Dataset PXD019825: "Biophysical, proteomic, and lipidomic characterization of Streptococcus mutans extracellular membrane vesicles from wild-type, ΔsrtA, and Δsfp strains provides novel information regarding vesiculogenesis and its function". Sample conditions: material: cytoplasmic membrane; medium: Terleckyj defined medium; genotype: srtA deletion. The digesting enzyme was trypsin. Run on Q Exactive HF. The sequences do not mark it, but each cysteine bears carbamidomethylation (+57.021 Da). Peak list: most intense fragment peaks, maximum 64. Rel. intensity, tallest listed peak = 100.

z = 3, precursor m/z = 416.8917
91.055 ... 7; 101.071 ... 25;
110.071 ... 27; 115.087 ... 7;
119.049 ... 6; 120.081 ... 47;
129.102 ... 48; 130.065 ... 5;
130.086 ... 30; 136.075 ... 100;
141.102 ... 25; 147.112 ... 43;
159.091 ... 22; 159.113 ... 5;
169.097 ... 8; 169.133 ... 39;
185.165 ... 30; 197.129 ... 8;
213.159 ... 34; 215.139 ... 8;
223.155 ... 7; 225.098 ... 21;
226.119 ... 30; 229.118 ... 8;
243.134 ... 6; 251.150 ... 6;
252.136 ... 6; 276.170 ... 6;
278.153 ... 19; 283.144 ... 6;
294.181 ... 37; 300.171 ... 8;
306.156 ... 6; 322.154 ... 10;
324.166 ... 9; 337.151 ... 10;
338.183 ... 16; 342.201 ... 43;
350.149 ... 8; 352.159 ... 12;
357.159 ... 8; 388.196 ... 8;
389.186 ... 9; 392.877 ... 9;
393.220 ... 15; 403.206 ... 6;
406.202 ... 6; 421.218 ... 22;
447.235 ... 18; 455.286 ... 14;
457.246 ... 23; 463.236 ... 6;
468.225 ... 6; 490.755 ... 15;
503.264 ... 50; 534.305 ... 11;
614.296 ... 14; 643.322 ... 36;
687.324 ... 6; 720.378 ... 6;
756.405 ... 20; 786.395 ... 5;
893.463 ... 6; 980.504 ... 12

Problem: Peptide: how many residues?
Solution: Number of residues: 10.

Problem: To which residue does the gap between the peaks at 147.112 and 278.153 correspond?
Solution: That is a gap of 131.041, so it matches methionine (M) (residue mass 131.040).

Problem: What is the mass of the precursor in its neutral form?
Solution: With 1.00728 as the proton mass, (m/z − 1.00728) × 3 = 1247.653 Da.

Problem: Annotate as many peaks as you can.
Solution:
* 147.112 = y1+
* 278.153 = y2+
* 503.264 = y4+
* 252.136 = y4++
* 213.159 = b2+
* 342.201 = b3+
* 455.286 = b4+
* 129.102 = y1-H2O+
* 130.086 = y1-NH3+
* 389.186 = y3-NH3+
* 614.296 = y5-NH3+
* 185.165 = a2+
* 357.159 = internal PQM
* 101.071 = Q immonium
* 136.075 = Y immonium

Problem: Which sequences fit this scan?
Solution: LVELYQPQMK
Est. probability: 95%
Not ruled out: none found
Probably co-isolated: APVSHIWYFK, charge 3, m/z 416.56; its peaks: b2+ 169.097, y2+ 294.181, y3+ 457.246, y4+ 643.322, y5+ 756.405, y6+ 893.463